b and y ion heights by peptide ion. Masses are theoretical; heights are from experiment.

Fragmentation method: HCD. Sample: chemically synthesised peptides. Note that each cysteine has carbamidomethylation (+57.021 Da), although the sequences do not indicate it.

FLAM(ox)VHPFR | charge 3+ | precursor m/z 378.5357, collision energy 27
#1 802.403 = 4 [y6]
#2 655.367 = 38 [y5]
#3 556.299 = 59 [y4]
#4 493.766 = 25 [y8^2]
#5 437.224 = 84 [y7^2]
#6 419.240 = 100 [y3]
#7 401.705 = 21 [y6^2]
#8 328.187 = 13 [y5^2]
#9 322.187 = 6 [y2]
#10 278.653 = 25 [y4^2]
#11 261.160 = 9 [b2]
#12 210.124 = 3 [y3^2]
#13 175.119 = 16 [y1]

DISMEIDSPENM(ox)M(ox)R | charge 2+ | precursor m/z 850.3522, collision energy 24
#1 1471.586 = 7 [y12]
#2 1384.554 = 5 [y11]
#3 1253.514 = 30 [y10]
#4 1231.515 = 1 [b11]
#5 1124.471 = 55 [y9]
#6 1117.472 = 2 [b10]
#7 1011.387 = 100 [y8]
#8 896.360 = 58 [y7]
#9 891.376 = 11 [b8]
#10 809.328 = 78 [y6]
#11 804.344 = 11 [b7]
#12 736.297 = 13 [y12^2]
#13 712.275 = 3 [y5]
#14 692.781 = 9 [y11^2]
#15 689.317 = 20 [b6]
#16 627.260 = 5 [y10^2]
#17 583.233 = 10 [y4]
#18 576.233 = 67 [b5]
#19 562.739 = 4 [y9^2]
#20 506.197 = 2 [y8^2]
#21 469.190 = 6 [y3]
#22 448.684 = 2 [y7^2]
#23 447.191 = 7 [b4]
#24 322.154 = 5 [y2]
#25 316.150 = 30 [b3]
#26 229.118 = 14 [b2]
#27 175.119 = 4 [y1]

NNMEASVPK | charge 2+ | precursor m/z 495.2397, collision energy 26
#1 875.429 = 7 [y8]
#2 761.386 = 65 [y7]
#3 630.346 = 88 [y6]
#4 560.213 = 2 [b5]
#5 501.303 = 45 [y5]
#6 489.176 = 2 [b4]
#7 438.218 = 3 [y8^2]
#8 430.266 = 27 [y4]
#9 381.197 = 5 [y7^2]
#10 360.134 = 14 [b3]
#11 343.234 = 9 [y3]
#12 244.166 = 100 [y2]
#13 229.093 = 51 [b2]
#14 147.113 = 13 [y1]

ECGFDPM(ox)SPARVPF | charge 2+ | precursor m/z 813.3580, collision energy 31
#1 1363.577 = 11 [b12]
#2 1336.635 = 16 [y12]
#3 1279.614 = 3 [y11]
#4 1264.509 = 5 [b11]
#5 1132.546 = 20 [y10]
#6 1017.519 = 100 [y9]
#7 940.318 = 2 [b8]
#8 920.466 = 8 [y8]
#9 773.430 = 39 [y7]
#10 686.398 = 51 [y6]
#11 632.758 = 2 [b11^2]
#12 609.197 = 8 [b5]
#13 589.346 = 4 [y5]
#14 566.776 = 1 [y10^2]
#15 518.309 = 9 [y4]
#16 509.263 = 34 [y9^2]
#17 494.170 = 3 [b4]
#18 362.207 = 5 [y3]
#19 347.102 = 14 [b3]
#20 290.081 = 22 [b2]
#21 263.139 = 86 [y2]
#22 166.086 = 2 [y1]

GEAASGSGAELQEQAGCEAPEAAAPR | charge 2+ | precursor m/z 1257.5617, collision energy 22
#1 1954.892 = 3 [y19]
#2 1897.871 = 1 [y18]
#3 1826.834 = 6 [y17]
#4 1803.745 = 21 [b19]
#5 1732.708 = 6 [b18]
#6 1697.791 = 10 [y16]
#7 1603.665 = 4 [b17]
#8 1584.707 = 20 [y15]
#9 1456.649 = 22 [y14]
#10 1443.635 = 5 [b16]
#11 1386.613 = 20 [b15]
#12 1327.606 = 22 [y13]
#13 1315.576 = 14 [b14]
#14 1199.547 = 29 [y12]
#15 1187.517 = 15 [b13]
#16 1164.530 = 11 [y24^2]
#17 1129.011 = 12 [y23^2]
#18 1128.510 = 41 [y11]
#19 1093.493 = 23 [y22^2]
#20 1071.489 = 9 [y10]
#21 1058.475 = 17 [b12]
#22 1049.977 = 20 [y21^2]
#23 1021.466 = 6 [y20^2]
#24 977.950 = 2 [y19^2]
#25 930.416 = 18 [b11]
#26 911.458 = 12 [y9]
#27 817.332 = 17 [b10]
#28 782.416 = 29 [y8]
#29 711.378 = 100 [y7]
#30 688.290 = 9 [b9]
#31 617.253 = 2 [b8]
#32 614.326 = 2 [y6]
#33 560.231 = 5 [b7]
#34 485.283 = 15 [y5]
#35 473.199 = 2 [b6]
#36 416.178 = 2 [b5]
#37 414.246 = 16 [y4]
#38 343.209 = 39 [y3]
#39 329.146 = 2 [b4]
#40 272.172 = 56 [y2]
#41 258.108 = 2 [b3]
#42 175.119 = 3 [y1]

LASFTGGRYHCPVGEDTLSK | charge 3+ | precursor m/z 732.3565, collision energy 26
#1 1250.573 = 10 [b11]
#2 1041.489 = 23 [y19^2]
#3 1024.978 = 11 [b19^2]
#4 1005.971 = 100 [y18^2]
#5 962.455 = 34 [y17^2]
#6 945.489 = 73 [y9]
#7 888.920 = 69 [y16^2]
#8 874.396 = 11 [b16^2]
#9 838.396 = 49 [y15^2]
#10 749.368 = 15 [y7]
#11 723.851 = 44 [b13^2]
#12 625.790 = 65 [b11^2]
#13 553.263 = 19 [y10^2]
#14 545.775 = 14 [b10^2]
#15 473.248 = 27 [y9^2]
#16 448.277 = 19 [y4]
#17 234.145 = 18 [y2]
#18 185.128 = 49 [b2]
#19 147.113 = 15 [y1]